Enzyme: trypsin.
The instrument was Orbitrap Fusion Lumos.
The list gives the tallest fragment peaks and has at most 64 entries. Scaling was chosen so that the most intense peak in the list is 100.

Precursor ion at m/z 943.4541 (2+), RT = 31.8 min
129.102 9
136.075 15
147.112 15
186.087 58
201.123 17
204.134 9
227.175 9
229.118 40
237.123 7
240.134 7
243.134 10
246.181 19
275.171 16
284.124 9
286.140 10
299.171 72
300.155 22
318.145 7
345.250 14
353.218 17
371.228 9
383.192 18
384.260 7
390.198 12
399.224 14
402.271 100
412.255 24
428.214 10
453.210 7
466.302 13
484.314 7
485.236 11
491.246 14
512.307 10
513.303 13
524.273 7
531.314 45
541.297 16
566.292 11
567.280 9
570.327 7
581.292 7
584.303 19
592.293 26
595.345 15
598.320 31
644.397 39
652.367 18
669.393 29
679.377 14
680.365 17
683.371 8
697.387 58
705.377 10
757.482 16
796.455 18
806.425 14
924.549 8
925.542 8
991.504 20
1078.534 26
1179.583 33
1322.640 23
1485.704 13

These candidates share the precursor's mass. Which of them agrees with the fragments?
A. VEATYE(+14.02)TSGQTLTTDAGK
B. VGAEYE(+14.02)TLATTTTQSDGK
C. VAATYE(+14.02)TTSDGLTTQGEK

A - VEATYE(+14.02)TSGQTLTTDAGK. Matched b and y fragment ions: 15 for A, 2 for B and 1 for C.

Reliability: 90%
Annotated peaks: 129.102 [y1-18]; 136.075 [Y immonium]; 147.112 [y1]; 201.123 [a2]; 204.134 [y2]; 229.118 [b2]; 275.171 [y3]; 300.155 [b3]; 383.192 [b4-18]; 390.198 [y4]; 491.246 [y5]; 581.292 [y12-18^2]; 592.293 [y6]; 705.377 [y7]; 806.425 [y8]; 991.504 [y10]; 1078.534 [y11]; 1179.583 [y12]; 1322.640 [y13]; 1485.704 [y14]